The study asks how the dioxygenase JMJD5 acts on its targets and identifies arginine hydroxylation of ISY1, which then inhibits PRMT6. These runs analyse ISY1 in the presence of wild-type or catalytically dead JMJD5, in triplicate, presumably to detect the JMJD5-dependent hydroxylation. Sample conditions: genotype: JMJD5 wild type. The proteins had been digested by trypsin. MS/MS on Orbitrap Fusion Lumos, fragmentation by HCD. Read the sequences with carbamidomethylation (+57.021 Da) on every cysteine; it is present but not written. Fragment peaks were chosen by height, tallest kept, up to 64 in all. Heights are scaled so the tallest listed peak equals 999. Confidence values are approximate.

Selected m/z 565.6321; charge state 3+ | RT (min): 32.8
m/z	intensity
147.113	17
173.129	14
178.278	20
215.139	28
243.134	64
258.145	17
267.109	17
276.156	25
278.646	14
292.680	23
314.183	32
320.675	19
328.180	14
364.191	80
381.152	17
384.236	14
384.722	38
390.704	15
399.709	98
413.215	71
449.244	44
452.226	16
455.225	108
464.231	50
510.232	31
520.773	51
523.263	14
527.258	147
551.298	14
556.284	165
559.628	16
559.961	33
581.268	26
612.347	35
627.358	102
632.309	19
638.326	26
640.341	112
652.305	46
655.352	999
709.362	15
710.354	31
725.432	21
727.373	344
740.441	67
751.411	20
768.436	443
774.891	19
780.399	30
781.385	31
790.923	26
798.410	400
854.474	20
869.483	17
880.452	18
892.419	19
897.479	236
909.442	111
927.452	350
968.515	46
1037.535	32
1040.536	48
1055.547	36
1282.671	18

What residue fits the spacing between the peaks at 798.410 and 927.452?
gap=129.042; residue=glutamate (E); residue mass=129.043

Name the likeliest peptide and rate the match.
(+43.01)-AIRDGVIEASINHEK
Match confidence: fairly high, 90%

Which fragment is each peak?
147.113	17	y1
173.129	14	?
178.278	20	?
215.139	28	int(IE-CO)
243.134	64	int(IE)
258.145	17	y2-H2O
267.109	17	int(HE)
276.156	25	y2
278.646	14	b5(2+)
292.680	23	?
314.183	32	?
320.675	19	y5(2+)
328.180	14	b6(2+)
364.191	80	y6(2+)
381.152	17	int(NHE)
384.236	14	b3
384.722	38	b7(2+)
390.704	15	y7-H2O(2+)
399.709	98	y7(2+)
413.215	71	y3
449.244	44	b8(2+)
452.226	16	int(SINH)
455.225	108	y8-H2O(2+)
464.231	50	y8(2+)
510.232	31	y4-NH3
520.773	51	y9(2+)
523.263	14	?
527.258	147	y4
551.298	14	?
556.284	165	b5
559.628	16	precursor-H2O(3+)
559.961	33	precursor-NH3(3+)
581.268	26	?
612.347	35	?
627.358	102	a6
632.309	19	?
638.326	26	b6-NH3
640.341	112	y5
652.305	46	?
655.352	999	b6
709.362	15	y6-H2O
710.354	31	y6-NH3
725.432	21	?
727.373	344	y6
740.441	67	a7
751.411	20	b7-NH3
768.436	443	b7
774.891	19	b14(2+)
780.399	30	y7-H2O
781.385	31	y7-NH3
790.923	26	y14(2+)
798.410	400	y7
854.474	20	?
869.483	17	a8
880.452	18	b8-NH3
892.419	19	?
897.479	236	b8
909.442	111	y8-H2O
927.452	350	y8
968.515	46	b9
1037.535	32	b10-H2O
1040.536	48	y9
1055.547	36	b10
1282.671	18	b12

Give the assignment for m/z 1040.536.
The annotation at m/z 1040.536 is y9, which stands for the last 9 residues (IEASINHEK), charge 1+.

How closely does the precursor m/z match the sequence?
Taking 565.6322 as the calculated m/z, the error equals -0.2 ppm.